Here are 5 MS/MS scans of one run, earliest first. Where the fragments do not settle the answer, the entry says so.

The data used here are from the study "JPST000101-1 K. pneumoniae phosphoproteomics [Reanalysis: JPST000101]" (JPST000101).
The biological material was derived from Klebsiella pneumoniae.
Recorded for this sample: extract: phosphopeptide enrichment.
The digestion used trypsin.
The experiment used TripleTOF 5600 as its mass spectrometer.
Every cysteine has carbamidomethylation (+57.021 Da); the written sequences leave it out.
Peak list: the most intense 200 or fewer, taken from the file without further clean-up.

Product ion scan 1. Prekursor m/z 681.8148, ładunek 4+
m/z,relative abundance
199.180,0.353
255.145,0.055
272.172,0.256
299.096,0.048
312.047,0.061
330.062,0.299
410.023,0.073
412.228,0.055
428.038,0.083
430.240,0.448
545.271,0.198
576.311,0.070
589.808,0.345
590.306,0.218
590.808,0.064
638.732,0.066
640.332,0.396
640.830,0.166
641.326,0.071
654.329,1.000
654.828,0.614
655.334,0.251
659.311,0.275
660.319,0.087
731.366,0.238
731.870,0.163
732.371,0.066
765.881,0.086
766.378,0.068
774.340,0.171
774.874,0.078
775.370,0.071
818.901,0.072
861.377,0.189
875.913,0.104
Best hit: REVRPPAGWEEPGSSNNSDNN(deam)GTPR 0.90
Monoisotopic mass: 2723.2284 Da | Intensity explained: 73% | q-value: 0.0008
Fragment ions: y2-NH3 255.15 | y2 272.17 | y4-H2O 412.23 | y4 430.24 | y5 545.27 | b10^2 589.81 | b10^2+i 590.31 | b10^2+2i 590.81 | b11^2 654.33 | b11^2+i 654.83 | b11^2+2i 655.33 | y6 659.31 | y6+i 660.32 | b13^2 731.37 | b13^2+i 731.87 | b13^2+2i 732.37 | b14-H2O^2 765.88 | b14-H2O^2+i 766.38 | y7 774.34 | b14^2 774.87 | b14^2+i 775.37 | y8 861.38

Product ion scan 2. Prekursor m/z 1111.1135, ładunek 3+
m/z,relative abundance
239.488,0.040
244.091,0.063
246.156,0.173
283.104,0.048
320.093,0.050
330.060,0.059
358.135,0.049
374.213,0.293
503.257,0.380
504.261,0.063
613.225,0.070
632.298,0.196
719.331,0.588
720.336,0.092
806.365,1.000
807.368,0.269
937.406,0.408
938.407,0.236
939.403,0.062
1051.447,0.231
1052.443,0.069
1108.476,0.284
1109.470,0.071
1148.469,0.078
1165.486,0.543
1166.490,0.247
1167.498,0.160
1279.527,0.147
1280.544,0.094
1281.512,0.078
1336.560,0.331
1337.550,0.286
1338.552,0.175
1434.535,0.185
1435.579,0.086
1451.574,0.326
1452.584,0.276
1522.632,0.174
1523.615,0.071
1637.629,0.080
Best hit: NASNDQSGEGM(ox)LGAGTGMDAN(deam)GNGGNMSSEEQAR 0.50 or NASNDQSGEGMLGAGTGM(ox)DAN(deam)GNGGNMSSEEQAR 0.35
The peaks do not settle the modification site.
Organism: Klebsiella pneumoniae
Fragment ions under the best match: int(DQ) 244.09 | y2 246.16 | int(NDQ) 358.14 | y3 374.21 | y4 503.26 | y4+i 504.26 | b6-NH3 613.23 | y5 632.30 | y6 719.33 | y6+i 720.34 | y7 806.37 | y7+i 807.37 | y8 937.41 | y8+i 938.41 | y8+2i 939.40 | y9 1051.45 | y9+i 1052.44 | y10 1108.48 | y10+i 1109.47 | y11-NH3 1148.47 | y11 1165.49 | y11+i 1166.49 | y11+2i 1167.50 | y12 1279.53 | y13 1336.56 | y14-NH3 1434.54 | y14 1451.57 | y14+i 1452.58 | y15 1522.63 | y16 1637.63

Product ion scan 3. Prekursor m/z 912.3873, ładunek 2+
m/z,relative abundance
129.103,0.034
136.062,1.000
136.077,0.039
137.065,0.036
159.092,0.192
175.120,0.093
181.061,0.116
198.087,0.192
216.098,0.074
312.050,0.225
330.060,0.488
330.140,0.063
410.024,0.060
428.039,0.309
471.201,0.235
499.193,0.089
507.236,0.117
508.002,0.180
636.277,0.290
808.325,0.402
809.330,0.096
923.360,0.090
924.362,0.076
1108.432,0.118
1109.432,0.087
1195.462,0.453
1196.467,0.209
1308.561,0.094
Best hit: QSNWLSGQN(deam)GDEGGSMR 0.99
Monoisotopic mass: 1822.7540 Da | Intensity explained: 50% | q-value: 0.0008
Fragment ions: Imm-W 159.09 | y1 175.12 | b2-H2O 198.09 | b2 216.10 | b3 330.14 | b4-NH3 499.19 | y5 507.24 | y6 636.28 | y8 808.33 | y8+i 809.33 | y9 923.36 | y9+i 924.36 | y11 1108.43 | y11+i 1109.43 | y12 1195.46 | y12+i 1196.47 | y13 1308.56

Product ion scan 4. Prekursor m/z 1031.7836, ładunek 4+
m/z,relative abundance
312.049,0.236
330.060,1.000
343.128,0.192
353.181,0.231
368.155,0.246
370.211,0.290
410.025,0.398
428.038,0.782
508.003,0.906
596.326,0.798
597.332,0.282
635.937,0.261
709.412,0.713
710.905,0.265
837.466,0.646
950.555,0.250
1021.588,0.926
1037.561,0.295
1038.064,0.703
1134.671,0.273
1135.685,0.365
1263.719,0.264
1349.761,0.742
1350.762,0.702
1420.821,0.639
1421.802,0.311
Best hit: QAADTPEIQQLQQQVEQNPEDAQLASQLALQLHQVGR at M+1 0.75
Fragment ions: b4-H2O 368.16 | int(IQQ) 370.21 | y5 596.33 | y5+i 597.33 | y6 709.41 | y13^2 710.91 | y7 837.47 | y8 950.56 | y9 1021.59 | y19^2 1037.56 | y19^2+i 1038.06 | y10 1134.67 | y10+i 1135.69 | y12 1349.76 | y12+i 1350.76 | y13 1420.82

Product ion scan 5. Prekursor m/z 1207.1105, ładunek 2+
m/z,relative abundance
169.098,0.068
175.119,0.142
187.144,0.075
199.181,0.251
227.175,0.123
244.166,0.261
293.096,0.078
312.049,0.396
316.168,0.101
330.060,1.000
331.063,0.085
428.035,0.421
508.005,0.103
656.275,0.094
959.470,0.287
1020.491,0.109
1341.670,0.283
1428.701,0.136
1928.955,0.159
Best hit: LLEQPAFANSPVADALNEELDR at M+1 0.90
Monoisotopic mass: 2411.1969 Da | Intensity explained: 38% | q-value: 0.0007
Fragment ions: y1 175.12 | a2 199.18 | b2 227.18 | int(PAF) 316.17 | y8 959.47 | y19-NH3^2 1020.49 | y12 1341.67 | y13 1428.70 | y18 1928.96